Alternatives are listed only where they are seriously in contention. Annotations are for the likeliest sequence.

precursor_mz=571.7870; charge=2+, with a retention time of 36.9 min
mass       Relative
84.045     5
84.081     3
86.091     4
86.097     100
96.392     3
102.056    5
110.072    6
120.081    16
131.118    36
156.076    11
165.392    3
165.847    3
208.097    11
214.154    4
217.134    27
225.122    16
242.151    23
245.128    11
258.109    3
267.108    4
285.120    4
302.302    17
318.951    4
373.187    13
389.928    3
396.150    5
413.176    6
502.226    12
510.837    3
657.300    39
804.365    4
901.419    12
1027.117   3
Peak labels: 156.076 = y1 +H; 285.120 = y2 +E; 413.176 = y3 +Q; 657.300 = y5 +PF; 804.365 = y6 +F; 901.419 = y7 +P; 242.151 = b2 +LQ; 267.108 = y2-18; 396.150 = y3-17; 225.122 = b2-17; 214.154 = a2; 217.134 = int(PF-28); 245.128 = int(PF); 258.109 = int(QE); 373.187 = int(QPF); 502.226 = int(PFQE); 84.045 = immonium E-18; 86.097 = immonium L/I; 102.056 = immonium E; 110.072 = immonium H; 120.081 = immonium F
Peptide candidates: {"LQPFPFQEH": "firm"}
Chemical formula: C55H75N13O14; Monoisotopic mass: 1141.5556 Da; Error: +3.3 ppm; Bonds covered: 6 of 8; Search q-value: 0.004

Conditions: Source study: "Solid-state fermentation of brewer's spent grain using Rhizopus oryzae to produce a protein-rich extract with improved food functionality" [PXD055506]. Organisms in this study: Hordeum vulgare and Rhizopus arrhizus. Sample conditions: treatment: solid-state fermentation with Rhizopus oryzae; material: brewer's spent grain. The digest was prepared with trypsin. The spectra come from Q Exactive HF, and fragmentation was by HCD.